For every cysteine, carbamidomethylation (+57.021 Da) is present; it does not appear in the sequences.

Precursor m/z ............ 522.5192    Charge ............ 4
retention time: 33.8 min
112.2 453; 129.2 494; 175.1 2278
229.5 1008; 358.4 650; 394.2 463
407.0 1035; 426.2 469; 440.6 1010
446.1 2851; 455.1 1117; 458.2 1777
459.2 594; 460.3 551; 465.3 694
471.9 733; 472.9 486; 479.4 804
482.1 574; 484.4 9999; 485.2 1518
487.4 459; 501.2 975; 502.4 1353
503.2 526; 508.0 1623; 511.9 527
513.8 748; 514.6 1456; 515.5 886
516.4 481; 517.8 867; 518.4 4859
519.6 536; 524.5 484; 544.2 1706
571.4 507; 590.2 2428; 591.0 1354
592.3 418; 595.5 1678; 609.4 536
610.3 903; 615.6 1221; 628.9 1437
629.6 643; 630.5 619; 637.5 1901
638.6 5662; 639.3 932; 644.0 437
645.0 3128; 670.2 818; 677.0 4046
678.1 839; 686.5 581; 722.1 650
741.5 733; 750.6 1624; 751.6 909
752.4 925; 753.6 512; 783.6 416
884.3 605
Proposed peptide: RFFGEDRPGRGPSGLPGER, very high, 99%
Elemental formula: C90H139N31O27
Calculated monoisotopic mass: 2086.0457 Da
Mass error: +1.0 ppm
Explained intensity: 48%
Bonds covered: 7 of 18
Protein match: DegQ family serine endoprotease (KEC54_12565, A0A1P8QUM7)
Location: 89-107
Organism: Methylorubrum extorquens
Observed mass: 2086.048 Da
Order not fixed by the main ion series: R1-E5, P8-P12, S13-G14, P16-E18
Interpreted peaks:
112.2 453 ?; 129.2 494 a1; 175.1 2278 y1
229.5 1008 y4^2; 358.4 650 y7^2; 394.2 463 ?
407.0 1035 y8^2 or b10^3; 426.2 469 ?; 440.6 1010 ?
446.1 2851 ?; 455.1 1117 b7^2; 458.2 1777 y4
459.2 594 y4 isotope; 460.3 551 ?; 465.3 694 ?
471.9 733 ?; 472.9 486 ?; 479.4 804 ?
482.1 574 ?; 484.4 9999 y14^3; 485.2 1518 ?
487.4 459 ?; 501.2 975 ?; 502.4 1353 ?
503.2 526 ?; 508.0 1623 ?; 511.9 527 ?
513.8 748 ?; 514.6 1456 ?; 515.5 886 ?
516.4 481 ?; 517.8 867 ?; 518.4 4859 parent-H2O^4
519.6 536 ?; 524.5 484 ?; 544.2 1706 b15^3
571.4 507 y5; 590.2 2428 y12^2; 591.0 1354 ?
592.3 418 ?; 595.5 1678 y17^3 or b17^3; 609.4 536 ?
610.3 903 y6-H2O or b10^2; 615.6 1221 ?; 628.9 1437 ?
629.6 643 ?; 630.5 619 ?; 637.5 1901 b5
638.6 5662 b11^2 or b18^3; 639.3 932 ?; 644.0 437 ?
645.0 3128 ?; 670.2 818 ?; 677.0 4046 ?
678.1 839 ?; 686.5 581 ?; 722.1 650 ?
741.5 733 ?; 750.6 1624 ?; 751.6 909 ?
752.4 925 b6; 753.6 512 b6 isotope; 783.6 416 ?
884.3 605 ?

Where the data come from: The sample derives from Methylorubrum extorquens PA1. Sample conditions: strain: PA1; material: bacterial cells. The protein sample was treated with trypsin for digestion. Acquisition: HCD on Orbitrap Fusion. Fragment m/z values are accurate only to about 0.5.